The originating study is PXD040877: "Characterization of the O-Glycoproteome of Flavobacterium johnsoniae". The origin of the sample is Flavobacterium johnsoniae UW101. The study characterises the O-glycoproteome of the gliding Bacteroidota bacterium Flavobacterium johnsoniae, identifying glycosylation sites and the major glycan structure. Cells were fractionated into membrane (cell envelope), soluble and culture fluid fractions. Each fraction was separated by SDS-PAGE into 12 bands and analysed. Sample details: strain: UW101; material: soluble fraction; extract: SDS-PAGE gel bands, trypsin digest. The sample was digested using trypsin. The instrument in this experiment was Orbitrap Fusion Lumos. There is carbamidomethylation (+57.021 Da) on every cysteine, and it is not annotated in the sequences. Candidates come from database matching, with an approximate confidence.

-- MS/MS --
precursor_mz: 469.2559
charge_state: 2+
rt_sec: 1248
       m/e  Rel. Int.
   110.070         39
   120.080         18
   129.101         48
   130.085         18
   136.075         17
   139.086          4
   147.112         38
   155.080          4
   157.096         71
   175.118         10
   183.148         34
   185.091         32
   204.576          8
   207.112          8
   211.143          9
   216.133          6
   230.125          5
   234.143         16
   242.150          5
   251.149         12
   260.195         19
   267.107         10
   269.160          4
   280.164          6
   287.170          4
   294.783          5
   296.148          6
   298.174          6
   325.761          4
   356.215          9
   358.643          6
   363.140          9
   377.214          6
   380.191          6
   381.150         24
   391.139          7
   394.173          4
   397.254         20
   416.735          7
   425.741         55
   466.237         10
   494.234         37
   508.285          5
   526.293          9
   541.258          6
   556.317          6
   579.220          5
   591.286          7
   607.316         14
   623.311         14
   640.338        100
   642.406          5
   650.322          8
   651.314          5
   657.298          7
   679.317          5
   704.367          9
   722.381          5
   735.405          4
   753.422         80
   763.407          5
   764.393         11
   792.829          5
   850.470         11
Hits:
* SPINEHLK (99%)
Mods: none
Elemental formula: C41H68N12O13
Calculated mass: 936.5029 Da
Explained intensity: 75%
Bonds covered: 7 of 7
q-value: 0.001
Source protein: 4-hydroxyphenylpyruvate dioxygenase (Fjoh_0729, A5FM06)
Location: 88-95
Organism: Flavobacterium johnsoniae
What each peak is:
m/z 110.070: imm. H
m/z 129.101: y1-H2O
m/z 130.085: y1-NH3
m/z 147.112: y1
m/z 157.096: a2
m/z 183.148: PI-CO internal
m/z 185.091: b2
m/z 211.143: PI internal
m/z 251.149: HL internal
m/z 260.195: y2
m/z 267.107: EH internal
m/z 280.164: b3-H2O
m/z 298.174: b3
m/z 363.140: NEH-H2O internal
m/z 377.214: y6(2+)
m/z 380.191: EHL internal
m/z 381.150: NEH internal
m/z 397.254: y3
m/z 416.735: y7-H2O(2+)
m/z 425.741: y7(2+)
m/z 494.234: INEH internal
m/z 508.285: y4-H2O
m/z 526.293: y4
m/z 541.258: b5
m/z 591.286: PINEH internal
m/z 623.311: y5-NH3
m/z 640.338: y5
m/z 704.367: PINEHL internal
m/z 735.405: y6-H2O
m/z 753.422: y6
m/z 850.470: y7